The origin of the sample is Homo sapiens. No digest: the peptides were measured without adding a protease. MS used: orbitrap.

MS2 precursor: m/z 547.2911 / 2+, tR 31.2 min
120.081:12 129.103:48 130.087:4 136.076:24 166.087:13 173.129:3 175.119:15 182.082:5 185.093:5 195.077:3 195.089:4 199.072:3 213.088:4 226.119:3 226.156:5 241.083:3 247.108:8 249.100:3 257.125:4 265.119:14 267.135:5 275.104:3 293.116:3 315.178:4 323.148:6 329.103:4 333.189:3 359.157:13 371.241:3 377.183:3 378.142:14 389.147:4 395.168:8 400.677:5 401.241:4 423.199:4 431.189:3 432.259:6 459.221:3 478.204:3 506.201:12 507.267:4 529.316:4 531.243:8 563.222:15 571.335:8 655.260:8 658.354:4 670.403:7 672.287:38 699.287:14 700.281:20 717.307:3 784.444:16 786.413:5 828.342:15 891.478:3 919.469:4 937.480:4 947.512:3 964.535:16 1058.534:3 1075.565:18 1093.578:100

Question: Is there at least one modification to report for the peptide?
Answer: Nope.

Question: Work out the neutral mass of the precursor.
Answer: Taking the proton mass 1.00728 off the m/z and then multiplying by 2 gives 1092.568 Da.

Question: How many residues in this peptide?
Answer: 9 residues.

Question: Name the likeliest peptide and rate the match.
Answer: EYNVRVASR
Assignment confidence: 0.99

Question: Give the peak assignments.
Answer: Y immonium 136.076 | y1 175.119 | a2 265.119 | b2-H2O 275.104 | b2 293.116 | y3-H2O 315.178 | y3 333.189 | YNV internal 377.183 | b3-H2O 389.147 | y7++ 401.241 | y4 432.259 | y5-NH3 571.335 | y6-NH3 670.403 | y7-NH3 784.444 | a8 891.478 | b8 919.469 | y8-NH3 947.512 | y8 964.535 | parent 1093.578

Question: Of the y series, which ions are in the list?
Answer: y1, y3, y4, y7 and y8.

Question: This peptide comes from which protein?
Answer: Casein kinase II subunit alpha (CSNK2A1, P68400), residues 187 to 195 (other genes whose proteins hold it: 2).

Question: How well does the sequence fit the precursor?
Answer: The theoretical value, m/z 547.2911, yields a relative error of 0.0 ppm.